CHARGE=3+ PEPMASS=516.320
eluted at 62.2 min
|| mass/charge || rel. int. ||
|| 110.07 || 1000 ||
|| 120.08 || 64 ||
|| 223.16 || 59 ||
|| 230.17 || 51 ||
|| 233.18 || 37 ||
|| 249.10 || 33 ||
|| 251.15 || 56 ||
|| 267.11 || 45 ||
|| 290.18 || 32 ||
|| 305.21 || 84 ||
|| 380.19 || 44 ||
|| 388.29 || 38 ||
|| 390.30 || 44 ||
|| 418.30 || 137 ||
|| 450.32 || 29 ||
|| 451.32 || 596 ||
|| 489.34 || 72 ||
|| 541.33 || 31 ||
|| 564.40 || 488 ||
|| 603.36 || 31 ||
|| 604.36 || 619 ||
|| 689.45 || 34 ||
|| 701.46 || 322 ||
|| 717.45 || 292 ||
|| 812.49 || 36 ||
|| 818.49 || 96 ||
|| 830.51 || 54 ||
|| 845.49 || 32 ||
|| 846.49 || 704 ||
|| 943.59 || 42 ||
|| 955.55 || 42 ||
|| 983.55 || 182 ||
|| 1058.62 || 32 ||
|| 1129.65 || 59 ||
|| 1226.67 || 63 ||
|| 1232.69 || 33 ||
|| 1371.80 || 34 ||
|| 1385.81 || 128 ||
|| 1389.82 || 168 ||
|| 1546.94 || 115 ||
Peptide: (+304.21)-IADLEHLK(+304.21) [99%]
Modifications: a TMTpro tag on the N-terminus and a TMTpro tag on K8; Elemental formula: C58[13C]14H121N13[15N]4O19; Matched intensity: 87%; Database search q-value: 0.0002; From protein: Golgin B1 (Golgb1, G3V6A8); Position in protein: 1359-1366; Protein's organism: Rattus norvegicus; Order not shown by the fragments: none
Peak assignments: 451.32 -> y1+ | 564.40 -> y2+ | 701.46 -> y3+ | 830.51 -> y4+ | 943.59 -> y5+ | 1058.62 -> y6+ | 1129.65 -> y7+ | 418.30 -> b1+ | 489.34 -> b2+ | 604.36 -> b3+ | 717.45 -> b4+ | 846.49 -> b5+ | 983.55 -> b6+ | 812.49 -> y4-H2O+ | 390.30 -> a1+ | 689.45 -> a4+ | 818.49 -> a5+ | 955.55 -> a6+ | 1546.94 -> precursor+ | 223.16 -> internal HL-CO | 249.10 -> internal EH-H2O | 251.15 -> internal HL | 267.11 -> internal EH | 380.19 -> internal LEH | 110.07 -> imm H | 305.21 -> intact tag

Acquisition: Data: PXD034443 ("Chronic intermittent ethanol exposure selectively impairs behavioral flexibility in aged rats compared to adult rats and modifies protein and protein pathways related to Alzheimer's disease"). The origin of the sample is Rattus norvegicus. Conditions of this sample: material: hippocampus; time: aged (70 weeks old at start); tmt mix: ethanol gavage and water gavage rats; fraction: 17. The peptides result from digestion with trypsin. MS instrument: Q Exactive HF.